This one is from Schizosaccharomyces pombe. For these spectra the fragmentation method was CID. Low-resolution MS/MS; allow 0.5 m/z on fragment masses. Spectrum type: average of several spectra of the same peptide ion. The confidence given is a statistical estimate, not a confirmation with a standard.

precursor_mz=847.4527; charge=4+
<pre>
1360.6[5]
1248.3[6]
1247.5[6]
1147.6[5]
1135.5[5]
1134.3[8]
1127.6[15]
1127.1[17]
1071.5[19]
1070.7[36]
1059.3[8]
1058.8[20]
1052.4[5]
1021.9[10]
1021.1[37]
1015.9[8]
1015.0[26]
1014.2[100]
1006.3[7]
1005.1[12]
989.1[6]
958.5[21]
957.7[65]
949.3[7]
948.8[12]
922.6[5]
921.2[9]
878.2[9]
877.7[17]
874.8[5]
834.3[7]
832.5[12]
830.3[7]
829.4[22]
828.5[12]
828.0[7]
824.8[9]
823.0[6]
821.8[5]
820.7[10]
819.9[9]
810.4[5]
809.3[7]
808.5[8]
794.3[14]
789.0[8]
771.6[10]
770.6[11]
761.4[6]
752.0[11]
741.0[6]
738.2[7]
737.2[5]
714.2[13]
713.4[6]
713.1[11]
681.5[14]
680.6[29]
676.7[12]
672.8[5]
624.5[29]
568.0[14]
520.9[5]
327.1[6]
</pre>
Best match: NVLPKPEDIQLIIC(cam)DVDGTLLGPDHKPHPR - 99%
Chemical formula: C150H244N42O45S; Theoretical neutral mass: 3385.7816 Da; Intensity explained: 51%; Backbone bonds with an ion: 12 of 29; Organism: Schizosaccharomyces pombe
Matched peaks:
327.1: b3
520.9: y9 2+
568.0: b10 2+
624.5: b11 2+
676.7: y18 3+
713.1: y13 2+
714.2: y19 3+
752.0: y20 3+
770.6: y14 2+
819.9: y15 2+
832.5: y22 3+
877.7: y16 2+
957.7: y17 2+
1005.1: y18-H2O 2+
1014.2: y18 2+
1021.1: y27 3+
1058.8: y28 3+
1070.7: y19 2+
1127.1: y20 2+